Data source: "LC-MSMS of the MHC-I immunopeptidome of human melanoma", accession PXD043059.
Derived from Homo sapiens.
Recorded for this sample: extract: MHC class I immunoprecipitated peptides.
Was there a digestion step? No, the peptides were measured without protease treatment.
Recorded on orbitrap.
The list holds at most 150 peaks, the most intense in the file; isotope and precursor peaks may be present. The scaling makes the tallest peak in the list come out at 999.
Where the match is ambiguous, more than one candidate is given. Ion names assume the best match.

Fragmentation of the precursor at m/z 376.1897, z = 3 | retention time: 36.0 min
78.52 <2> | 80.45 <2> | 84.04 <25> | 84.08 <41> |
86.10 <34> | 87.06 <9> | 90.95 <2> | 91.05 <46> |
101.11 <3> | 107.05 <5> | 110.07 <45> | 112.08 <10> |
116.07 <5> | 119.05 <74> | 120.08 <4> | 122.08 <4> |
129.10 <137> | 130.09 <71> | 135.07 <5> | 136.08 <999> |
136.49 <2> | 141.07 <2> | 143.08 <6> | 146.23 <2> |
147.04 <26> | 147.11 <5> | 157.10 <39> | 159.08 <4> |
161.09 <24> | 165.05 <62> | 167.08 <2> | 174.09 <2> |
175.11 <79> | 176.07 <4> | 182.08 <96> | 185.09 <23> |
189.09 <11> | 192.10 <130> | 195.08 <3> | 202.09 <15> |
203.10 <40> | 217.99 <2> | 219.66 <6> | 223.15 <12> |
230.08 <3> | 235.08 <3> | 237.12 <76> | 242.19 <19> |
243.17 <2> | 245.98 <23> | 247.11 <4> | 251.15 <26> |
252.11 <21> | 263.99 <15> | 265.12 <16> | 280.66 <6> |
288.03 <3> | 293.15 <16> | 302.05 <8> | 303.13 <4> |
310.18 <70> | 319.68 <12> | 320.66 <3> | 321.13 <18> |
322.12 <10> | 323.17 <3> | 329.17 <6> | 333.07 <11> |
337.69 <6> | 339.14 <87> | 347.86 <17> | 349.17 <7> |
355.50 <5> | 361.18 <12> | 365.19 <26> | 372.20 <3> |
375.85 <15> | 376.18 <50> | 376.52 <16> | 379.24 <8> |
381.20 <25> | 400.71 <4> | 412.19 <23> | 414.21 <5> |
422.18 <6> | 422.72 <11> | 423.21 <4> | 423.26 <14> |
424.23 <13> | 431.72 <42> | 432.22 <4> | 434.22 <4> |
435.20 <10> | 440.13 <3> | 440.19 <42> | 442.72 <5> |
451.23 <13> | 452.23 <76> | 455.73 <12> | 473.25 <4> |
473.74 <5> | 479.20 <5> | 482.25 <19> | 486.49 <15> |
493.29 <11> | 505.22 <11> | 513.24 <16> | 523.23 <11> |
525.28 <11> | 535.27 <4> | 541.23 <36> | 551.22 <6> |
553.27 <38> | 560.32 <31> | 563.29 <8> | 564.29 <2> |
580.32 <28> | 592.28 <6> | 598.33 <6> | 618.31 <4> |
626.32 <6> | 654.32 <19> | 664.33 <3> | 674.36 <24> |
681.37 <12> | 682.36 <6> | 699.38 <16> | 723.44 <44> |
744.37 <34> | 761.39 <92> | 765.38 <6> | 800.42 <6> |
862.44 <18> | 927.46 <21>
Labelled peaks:
182.08  y1 +Y
310.18  y2 +K
423.26  y3 +I
560.32  y4 +H
280.66  y4 2+
674.36  y5 +N
337.69  y5 2+
761.39  y6 +S
381.20  y6 2+
862.44  y7 +T
431.72  y7 2+
482.25  y8 2+ +T
265.12  b2 +YT
473.25  b8 2+
293.15  y2-NH3
329.17  y5-NH3 2+
744.37  y6-NH3
372.20  y6-H2O 2+
422.72  y7-H2O 2+
423.21  y7-NH3 2+
247.11  b2-H2O
927.46  b8-H2O
237.12  a2
161.09  internal TS-CO
175.11  internal TT-CO
185.09  internal TT-H2O
189.09  internal TS
203.10  internal TT
223.15  internal HI-CO
242.19  internal IK
251.15  internal HI
252.11  internal NH
303.13  internal TSN
321.13  internal SNH-H2O
339.14  internal SNH
365.19  internal NHI
379.24  internal HIK
440.19  internal TSNH
452.23  internal SNHI
493.29  internal NHIK
84.08  Imm-K-NH3
86.10  Imm-L/I
87.06  Imm-N
101.11  Imm-K
110.07  Imm-H
136.08  Imm-Y
432.22  y7 2+ iso1
Top candidate: YTTSNHIKY
P(correct): 0.99
Error: +1.6 ppm; Intensity explained: 63%; Backbone bonds with an ion: 8 of 8; Protein: Coatomer subunit alpha (COPA, P53621); Taxon: Homo sapiens; Neutral mass: 1125.547 Da; Residues the ladder does not order: none